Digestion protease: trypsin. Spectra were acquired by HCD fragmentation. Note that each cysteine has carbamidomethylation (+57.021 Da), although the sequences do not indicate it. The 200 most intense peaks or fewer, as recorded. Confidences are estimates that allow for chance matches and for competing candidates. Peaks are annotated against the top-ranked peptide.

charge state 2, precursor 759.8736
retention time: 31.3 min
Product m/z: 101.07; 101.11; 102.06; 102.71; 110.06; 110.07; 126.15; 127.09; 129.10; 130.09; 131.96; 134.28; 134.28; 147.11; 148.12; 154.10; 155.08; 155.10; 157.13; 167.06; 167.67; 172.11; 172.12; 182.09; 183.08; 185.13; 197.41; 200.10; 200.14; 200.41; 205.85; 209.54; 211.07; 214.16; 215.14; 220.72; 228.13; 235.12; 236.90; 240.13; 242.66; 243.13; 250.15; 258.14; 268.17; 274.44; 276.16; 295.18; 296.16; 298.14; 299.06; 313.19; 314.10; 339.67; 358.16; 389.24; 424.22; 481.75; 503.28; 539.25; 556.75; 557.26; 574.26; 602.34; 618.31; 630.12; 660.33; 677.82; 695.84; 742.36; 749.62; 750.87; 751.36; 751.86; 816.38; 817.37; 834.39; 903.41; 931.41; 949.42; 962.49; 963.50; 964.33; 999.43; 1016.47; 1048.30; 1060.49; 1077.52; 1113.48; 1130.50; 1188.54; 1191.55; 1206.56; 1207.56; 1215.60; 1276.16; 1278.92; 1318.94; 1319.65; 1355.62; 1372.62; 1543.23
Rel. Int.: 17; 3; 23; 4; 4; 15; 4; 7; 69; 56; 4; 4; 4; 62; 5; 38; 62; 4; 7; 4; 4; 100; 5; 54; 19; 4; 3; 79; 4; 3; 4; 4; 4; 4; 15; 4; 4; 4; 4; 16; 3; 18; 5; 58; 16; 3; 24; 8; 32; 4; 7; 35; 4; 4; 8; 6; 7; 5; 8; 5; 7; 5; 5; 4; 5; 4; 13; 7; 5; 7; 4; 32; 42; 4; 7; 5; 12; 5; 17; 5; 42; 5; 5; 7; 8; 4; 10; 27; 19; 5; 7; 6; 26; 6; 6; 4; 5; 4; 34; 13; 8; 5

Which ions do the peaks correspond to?
147.11 y1 +K | 276.16 y2 +E | 389.24 y3 +L | 503.28 y4 +N | 618.31 y5 +D | 962.49 y8 +STR | 481.75 y8(2+) | 1077.52 y9 +D | 1206.56 y10 +E | 1319.65 y11 +L | 660.33 y11(2+) | 695.84 y12(2+) +A | 200.10 b2 +QA | 313.19 b3 +L | 1016.47 b9 | 1130.50 b10 +N | 129.10 y1-H2O | 130.09 y1-NH3 | 258.14 y2-H2O | 1060.49 y9-NH3 | 1188.54 y10-H2O | 182.09 b2-H2O | 183.08 b2-NH3 | 295.18 b3-H2O | 296.16 b3-NH3 | 424.22 b4-H2O | 539.25 b5-H2O | 999.43 b9-NH3 | 1113.48 b10-NH3 | 556.75 b10-H2O(2+) | 1355.62 b12-NH3 | 677.82 b12-H2O(2+) | 101.07 a1 | 172.11 a2 | 750.87 precursor-H2O(2+) | 751.36 precursor-NH3(2+) | 157.13 int AL-CO | 185.13 int AL | 200.14 int NL-CO | 215.14 int LE-CO | 228.13 int NL | 243.13 int LE | 358.16 int LED | 101.11 imm K | 102.06 imm E | 148.12 y1 13C | 557.26 b10-H2O(2+) 13C | 751.86 precursor-NH3(2+) 13C | 963.50 y8 13C | 1207.56 y10 13C

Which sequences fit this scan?
* QALEDSTRDNLEK - very strong

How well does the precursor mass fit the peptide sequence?
The m/z should be 759.8734 in theory, so the error is +0.3 ppm.

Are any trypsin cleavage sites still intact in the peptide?
Cleavage did not occur after R8; the total is 1.